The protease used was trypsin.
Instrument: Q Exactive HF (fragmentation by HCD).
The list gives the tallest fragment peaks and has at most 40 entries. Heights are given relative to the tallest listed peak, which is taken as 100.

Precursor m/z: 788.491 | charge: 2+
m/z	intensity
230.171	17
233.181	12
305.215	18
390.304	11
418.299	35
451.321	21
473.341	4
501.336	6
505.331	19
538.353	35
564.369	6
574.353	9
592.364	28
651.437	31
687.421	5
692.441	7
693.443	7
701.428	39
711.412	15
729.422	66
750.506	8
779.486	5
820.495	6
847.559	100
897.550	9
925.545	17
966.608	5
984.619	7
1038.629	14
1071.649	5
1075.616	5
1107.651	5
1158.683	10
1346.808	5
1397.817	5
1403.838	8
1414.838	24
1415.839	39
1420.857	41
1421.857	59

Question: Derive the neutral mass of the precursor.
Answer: Neutral mass = 2 × (m/z − 1.00728) = 1574.967 Da.

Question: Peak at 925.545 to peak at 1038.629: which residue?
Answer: They sit 113.084 apart, and that matches leucine or isoleucine (L/I) (residue mass 113.084).

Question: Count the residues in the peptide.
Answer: 9 amino acid residues.

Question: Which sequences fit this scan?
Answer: [TMTpro]-LSSHPVLSK[TMTpro]
ID confidence: 0.99

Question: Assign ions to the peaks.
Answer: 451.321 = y1, 538.353 = y2, 651.437 = y3, 750.506 = y4, 847.559 = y5, 984.619 = y6, 1071.649 = y7, 1158.683 = y8, 418.299 = b1, 505.331 = b2, 592.364 = b3, 729.422 = b4, 925.545 = b6, 1038.629 = b7, 966.608 = y6-H2O, 574.353 = b3-H2O, 711.412 = b4-H2O, 1107.651 = b8-H2O, 390.304 = a1, 564.369 = a3, 701.428 = a4, 897.550 = a6, 779.486 = prec-H2O^2+, 305.215 = tag ion

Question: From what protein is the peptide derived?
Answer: Sorting nexin-5 (SNX5, Q9Y5X3), residues 150 to 158.

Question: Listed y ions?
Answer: y1, y2, y3, y4, y5, y6, y7 and y8.

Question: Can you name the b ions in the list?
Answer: b1, b2, b3, b4, b6 and b7.